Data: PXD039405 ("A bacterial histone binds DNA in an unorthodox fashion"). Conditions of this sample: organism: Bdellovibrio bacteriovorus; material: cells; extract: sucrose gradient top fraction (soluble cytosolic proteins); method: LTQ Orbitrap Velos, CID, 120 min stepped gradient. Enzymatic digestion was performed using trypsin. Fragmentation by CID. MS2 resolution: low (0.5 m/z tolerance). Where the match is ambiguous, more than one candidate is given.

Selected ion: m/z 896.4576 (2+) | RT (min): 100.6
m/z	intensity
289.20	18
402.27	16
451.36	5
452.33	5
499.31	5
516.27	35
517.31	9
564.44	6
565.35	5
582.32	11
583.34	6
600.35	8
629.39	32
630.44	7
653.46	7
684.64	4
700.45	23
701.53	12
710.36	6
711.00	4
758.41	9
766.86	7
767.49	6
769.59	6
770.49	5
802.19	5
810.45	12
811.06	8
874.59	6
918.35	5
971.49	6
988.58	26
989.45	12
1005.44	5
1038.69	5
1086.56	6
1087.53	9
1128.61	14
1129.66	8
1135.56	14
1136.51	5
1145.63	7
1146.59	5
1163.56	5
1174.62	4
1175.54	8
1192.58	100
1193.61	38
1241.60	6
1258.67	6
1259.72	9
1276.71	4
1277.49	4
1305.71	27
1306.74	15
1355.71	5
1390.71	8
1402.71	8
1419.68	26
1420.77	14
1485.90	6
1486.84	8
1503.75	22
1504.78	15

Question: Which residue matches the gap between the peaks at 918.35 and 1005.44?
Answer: The peaks are 87.09 apart, matching serine (S) with residue mass 87.03.

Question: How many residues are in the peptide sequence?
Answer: 18 amino acid residues.

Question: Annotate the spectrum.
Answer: 289.20 is y(3), 402.27 is y(4), 499.31 is y(5)-NH3, 516.27 is y(5), 517.31 is y(5) M+1, 582.32 is b(6)-H2O, 600.35 is b(6), 629.39 is y(6), 630.44 is y(6) M+1, 653.46 is y(13)++, 700.45 is y(7), 701.53 is y(7) M+1, 710.36 is y(14)++, 766.86 is y(15)++, 769.59 is y(8)-H2O, 810.45 is y(16)++, 874.59 is y(9), 918.35 is b(9), 971.49 is y(10)-NH3, 988.58 is y(10), 989.45 is y(10) M+1, 1005.44 is b(10), 1135.56 is y(11), 1136.51 is y(11) M+1, 1145.63 is b(12)-H2O, 1163.56 is b(12), 1174.62 is y(12)-H2O, 1175.54 is y(12)-NH3, 1192.58 is y(12), 1193.61 is y(12) M+1, 1258.67 is b(13)-H2O, 1276.71 is b(13), 1305.71 is y(13), 1306.74 is y(13) M+1, 1390.71 is b(14), 1402.71 is y(14)-NH3, 1419.68 is y(14), 1420.77 is y(14) M+1, 1485.90 is b(15)-H2O, 1503.75 is b(15), 1504.78 is b(15) M+1

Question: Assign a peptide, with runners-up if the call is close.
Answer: {"TASINLGM(+15.99)NSSALNIGGR": "99%"}

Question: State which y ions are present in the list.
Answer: y3, y4, y5, y6, y7, y9, y10, y11, y12, y13, y14, y15 and y16.

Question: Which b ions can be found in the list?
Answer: b6, b9, b10, b12, b13, b14 and b15.